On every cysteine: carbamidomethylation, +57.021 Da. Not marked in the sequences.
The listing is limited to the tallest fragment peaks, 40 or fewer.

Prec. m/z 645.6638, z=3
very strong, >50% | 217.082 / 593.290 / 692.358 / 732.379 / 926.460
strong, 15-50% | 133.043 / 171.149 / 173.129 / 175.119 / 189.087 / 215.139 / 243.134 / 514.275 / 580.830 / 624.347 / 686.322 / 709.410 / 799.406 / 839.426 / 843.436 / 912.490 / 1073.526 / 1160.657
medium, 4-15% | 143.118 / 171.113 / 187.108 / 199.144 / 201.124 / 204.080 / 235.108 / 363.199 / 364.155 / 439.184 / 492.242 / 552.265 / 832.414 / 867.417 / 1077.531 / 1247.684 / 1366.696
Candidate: LESAAPPDEILIGDTTHR
Certainty: 90%
Lower-ranked matches: none close
Mods: none; Monoisotopic mass: 1933.9745 Da; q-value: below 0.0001; Taxon: Frankia alni; Precursor neutral mass: 1933.970 Da; Order not shown by the fragments: L1-E2, S3-A5, P7-I10, G13-D14, T15-H17
Peak annotations: 175.12 y1, 215.14 a2, 243.13 b2, 439.18 int PPDE, 514.28 y4, 552.27 int PPDEI, 686.32 y6, 732.38 y13^2+, 799.41 y7, 912.49 y8, 1366.70 y12

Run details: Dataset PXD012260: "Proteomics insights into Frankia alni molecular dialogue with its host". The sample comes from Frankia alni ACN14a. Conditions of this sample: strain: ACN14a. The digestion used trypsin. Which instrument? Q Exactive.